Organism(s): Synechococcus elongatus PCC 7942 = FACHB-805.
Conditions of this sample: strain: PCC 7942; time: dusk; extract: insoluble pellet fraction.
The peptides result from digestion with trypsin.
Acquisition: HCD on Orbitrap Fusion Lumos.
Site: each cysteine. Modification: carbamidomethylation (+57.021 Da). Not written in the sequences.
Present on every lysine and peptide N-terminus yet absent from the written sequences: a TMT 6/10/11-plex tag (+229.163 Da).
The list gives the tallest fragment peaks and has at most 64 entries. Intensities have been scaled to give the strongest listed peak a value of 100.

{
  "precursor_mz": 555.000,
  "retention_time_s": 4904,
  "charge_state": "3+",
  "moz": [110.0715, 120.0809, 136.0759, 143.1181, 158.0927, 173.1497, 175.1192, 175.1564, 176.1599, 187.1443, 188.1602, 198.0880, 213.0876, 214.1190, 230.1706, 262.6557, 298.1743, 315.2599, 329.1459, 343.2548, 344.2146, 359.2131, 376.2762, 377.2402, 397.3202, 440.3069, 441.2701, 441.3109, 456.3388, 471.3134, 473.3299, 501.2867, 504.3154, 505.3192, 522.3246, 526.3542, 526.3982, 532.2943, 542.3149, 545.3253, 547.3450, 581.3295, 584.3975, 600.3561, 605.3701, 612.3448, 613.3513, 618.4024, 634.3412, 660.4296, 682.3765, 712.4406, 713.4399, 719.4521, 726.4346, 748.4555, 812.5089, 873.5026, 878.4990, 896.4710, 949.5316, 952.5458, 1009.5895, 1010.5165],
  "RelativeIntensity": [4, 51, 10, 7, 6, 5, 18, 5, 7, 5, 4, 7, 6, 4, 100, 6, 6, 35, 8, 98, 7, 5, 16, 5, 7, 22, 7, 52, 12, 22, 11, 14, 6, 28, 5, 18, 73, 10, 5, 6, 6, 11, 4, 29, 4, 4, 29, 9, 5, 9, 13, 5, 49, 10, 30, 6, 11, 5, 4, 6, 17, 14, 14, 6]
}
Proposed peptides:
  NPTALFATIEK (0.99)
PTMs: only the fixed ones
Matched intensity: 29%
Bond coverage: 10 of 10
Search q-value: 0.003
Species: Synechococcus elongatus
Observed mass: 1661.978 Da
Assignments: 120.0809 (imm. F), 230.1706 (cleaved tag), 344.2146 (b1), 376.2762 (y1), 441.2701 (b2), 505.3192 (y2), 542.3149 (b3), 613.3513 (b4), 618.4024 (y3), 719.4521 (y4), 726.4346 (b5), 873.5026 (b6)